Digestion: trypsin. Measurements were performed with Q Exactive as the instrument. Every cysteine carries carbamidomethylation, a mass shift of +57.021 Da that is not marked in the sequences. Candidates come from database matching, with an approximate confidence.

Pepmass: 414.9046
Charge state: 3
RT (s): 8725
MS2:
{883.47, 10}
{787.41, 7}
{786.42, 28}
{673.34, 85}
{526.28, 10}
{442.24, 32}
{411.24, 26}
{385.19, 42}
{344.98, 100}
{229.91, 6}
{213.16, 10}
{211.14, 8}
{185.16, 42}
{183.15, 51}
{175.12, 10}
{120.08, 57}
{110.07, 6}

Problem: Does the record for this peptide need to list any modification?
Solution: The answer is no.

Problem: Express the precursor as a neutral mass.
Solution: First m/z − 1.00728, then × 3: 1241.692 Da.

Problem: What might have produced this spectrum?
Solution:
#1 VLFPIFDHVR [99%]

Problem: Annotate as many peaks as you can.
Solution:
673.34: y5
120.08: F immonium
183.15: PI-CO internal
185.16: a2
442.24: y7++
786.42: y6
411.24: y3
175.12: y1
213.16: b2
883.47: y7
526.28: y4
211.14: PI internal
110.07: H immonium